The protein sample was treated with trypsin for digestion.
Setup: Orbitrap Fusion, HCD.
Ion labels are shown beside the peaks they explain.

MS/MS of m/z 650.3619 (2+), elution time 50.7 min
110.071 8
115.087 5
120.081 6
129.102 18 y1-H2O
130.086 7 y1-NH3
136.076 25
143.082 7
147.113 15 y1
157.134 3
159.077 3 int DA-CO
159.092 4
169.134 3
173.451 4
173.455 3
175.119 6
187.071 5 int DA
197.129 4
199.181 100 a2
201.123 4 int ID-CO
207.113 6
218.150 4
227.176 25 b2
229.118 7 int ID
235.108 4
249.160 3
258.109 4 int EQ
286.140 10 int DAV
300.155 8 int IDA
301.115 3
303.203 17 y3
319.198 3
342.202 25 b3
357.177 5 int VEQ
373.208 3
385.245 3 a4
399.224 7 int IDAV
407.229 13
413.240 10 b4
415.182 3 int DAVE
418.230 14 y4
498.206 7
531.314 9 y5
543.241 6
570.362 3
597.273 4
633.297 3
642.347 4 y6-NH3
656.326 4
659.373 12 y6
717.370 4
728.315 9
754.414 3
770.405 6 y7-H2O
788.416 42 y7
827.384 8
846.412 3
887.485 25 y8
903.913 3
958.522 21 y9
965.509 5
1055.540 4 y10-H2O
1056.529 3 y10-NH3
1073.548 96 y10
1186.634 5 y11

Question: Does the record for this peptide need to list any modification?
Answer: No, nothing to report.

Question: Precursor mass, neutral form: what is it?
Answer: 1298.709 Da [(m/z − 1.00728) × 2].

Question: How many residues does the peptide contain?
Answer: A total of 12 residues.

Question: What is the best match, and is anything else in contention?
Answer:
* LIDAVEQIDGVK, probability 99%

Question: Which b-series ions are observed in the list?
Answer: b2, b3 and b4.